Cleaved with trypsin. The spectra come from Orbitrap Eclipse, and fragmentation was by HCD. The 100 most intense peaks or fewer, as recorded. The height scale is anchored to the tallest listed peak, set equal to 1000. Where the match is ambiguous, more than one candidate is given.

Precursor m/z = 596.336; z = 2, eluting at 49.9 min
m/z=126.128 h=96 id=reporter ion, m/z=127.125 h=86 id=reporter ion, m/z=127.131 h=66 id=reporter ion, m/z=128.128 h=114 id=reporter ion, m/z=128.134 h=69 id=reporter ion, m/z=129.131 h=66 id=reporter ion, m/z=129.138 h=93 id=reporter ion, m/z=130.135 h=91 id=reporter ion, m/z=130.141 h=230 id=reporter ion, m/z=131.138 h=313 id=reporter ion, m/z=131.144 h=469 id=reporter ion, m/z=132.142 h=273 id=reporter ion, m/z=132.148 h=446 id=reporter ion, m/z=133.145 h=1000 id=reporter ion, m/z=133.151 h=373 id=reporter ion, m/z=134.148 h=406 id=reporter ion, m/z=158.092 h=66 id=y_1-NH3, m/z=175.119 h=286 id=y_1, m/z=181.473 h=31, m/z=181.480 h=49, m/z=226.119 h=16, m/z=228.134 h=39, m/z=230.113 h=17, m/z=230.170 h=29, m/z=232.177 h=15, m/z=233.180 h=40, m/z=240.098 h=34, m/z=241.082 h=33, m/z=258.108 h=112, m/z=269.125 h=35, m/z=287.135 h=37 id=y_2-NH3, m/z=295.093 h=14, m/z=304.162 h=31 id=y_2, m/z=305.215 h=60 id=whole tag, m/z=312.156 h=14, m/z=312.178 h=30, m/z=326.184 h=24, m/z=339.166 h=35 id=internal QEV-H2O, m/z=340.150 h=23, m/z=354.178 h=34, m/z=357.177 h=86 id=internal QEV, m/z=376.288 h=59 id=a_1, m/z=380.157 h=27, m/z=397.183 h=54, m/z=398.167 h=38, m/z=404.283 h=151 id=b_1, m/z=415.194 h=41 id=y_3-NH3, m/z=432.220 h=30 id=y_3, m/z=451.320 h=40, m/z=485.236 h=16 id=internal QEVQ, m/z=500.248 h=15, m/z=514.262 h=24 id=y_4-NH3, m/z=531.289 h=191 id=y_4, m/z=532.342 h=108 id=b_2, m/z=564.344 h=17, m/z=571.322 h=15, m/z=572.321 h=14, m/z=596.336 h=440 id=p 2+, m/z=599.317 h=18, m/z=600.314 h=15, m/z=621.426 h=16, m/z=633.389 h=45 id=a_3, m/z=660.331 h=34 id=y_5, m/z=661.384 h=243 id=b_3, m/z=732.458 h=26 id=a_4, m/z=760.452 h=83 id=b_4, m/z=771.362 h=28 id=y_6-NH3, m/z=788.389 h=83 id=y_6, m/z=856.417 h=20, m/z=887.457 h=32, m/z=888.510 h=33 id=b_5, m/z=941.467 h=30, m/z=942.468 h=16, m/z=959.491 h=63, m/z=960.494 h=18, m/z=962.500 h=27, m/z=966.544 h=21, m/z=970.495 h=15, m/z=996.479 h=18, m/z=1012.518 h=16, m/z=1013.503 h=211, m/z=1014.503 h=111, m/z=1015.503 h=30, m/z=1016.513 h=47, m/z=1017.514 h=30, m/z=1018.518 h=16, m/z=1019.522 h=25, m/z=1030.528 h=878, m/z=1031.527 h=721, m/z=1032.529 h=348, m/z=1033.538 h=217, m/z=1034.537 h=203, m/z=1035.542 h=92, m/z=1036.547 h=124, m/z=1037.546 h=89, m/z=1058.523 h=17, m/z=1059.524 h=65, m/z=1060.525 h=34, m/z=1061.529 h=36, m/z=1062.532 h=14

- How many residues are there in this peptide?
  It has 7 residues.

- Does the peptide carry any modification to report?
  Yes. Modification list: a TMTpro tag on the N-terminus.

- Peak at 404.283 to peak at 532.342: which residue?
  The separation is 128.059, consistent with glutamine (Q) at residue mass 128.059.

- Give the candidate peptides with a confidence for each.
  (+304.21)-VQEVQER - 99%

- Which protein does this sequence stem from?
  Ubiquitin carboxyl-terminal hydrolase 9X (USP9X, Q93008, Homo sapiens), residues 651 to 657; it is shared, with other genes numbering 5.